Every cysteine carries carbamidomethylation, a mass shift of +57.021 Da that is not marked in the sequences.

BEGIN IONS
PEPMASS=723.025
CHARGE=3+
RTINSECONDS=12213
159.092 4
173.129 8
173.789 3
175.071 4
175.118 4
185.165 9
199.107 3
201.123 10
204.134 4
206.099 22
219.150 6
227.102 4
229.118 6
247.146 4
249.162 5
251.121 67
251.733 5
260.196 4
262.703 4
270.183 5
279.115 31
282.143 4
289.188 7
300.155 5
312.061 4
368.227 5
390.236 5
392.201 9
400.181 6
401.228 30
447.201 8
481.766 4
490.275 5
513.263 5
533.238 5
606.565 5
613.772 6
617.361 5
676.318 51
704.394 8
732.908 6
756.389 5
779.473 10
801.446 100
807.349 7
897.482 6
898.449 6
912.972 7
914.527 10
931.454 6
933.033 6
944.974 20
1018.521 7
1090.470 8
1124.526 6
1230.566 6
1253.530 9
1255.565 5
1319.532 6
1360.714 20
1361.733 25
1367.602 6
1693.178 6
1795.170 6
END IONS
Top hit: MFLM[Oxidation]MHPWYIPSSQLAAK 55%; or MFLMM[Oxidation]HPWYIPSSQLAAK 45%
The peaks do not settle the modification site.
Protein match: RAS guanyl-releasing protein 2 (RASGRP2, Q7LDG7) | Location: 38-55 | Taxon: Homo sapiens
Peak identities (first sequence):
289.188  y3
617.361  y6
704.394  y7
801.446  y8
401.228  y8²⁺
914.527  y9
1360.714  y12
944.974  y16²⁺
1018.521  y17²⁺
279.115  b2
392.201  b3
807.349  b6
1090.470  b8
1253.530  b9
201.123  y2-NH3
912.972  y16-CH4SO²⁺
251.121  a2
175.071  SS internal
400.181  PSSQ internal
447.201  PWY internal
513.263  PSSQL internal
159.092  immonium W

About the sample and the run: Source species: Homo sapiens. Experimental condition: material: peripheral blood mononuclear cell nuclear extract; treatment: none (nuclear proteome); extract: nuclear extract, FASP digest; method: label-free, SAX fractionation; fraction: SAX pH 5. For digestion, trypsin was used. For these spectra the fragmentation method was HCD.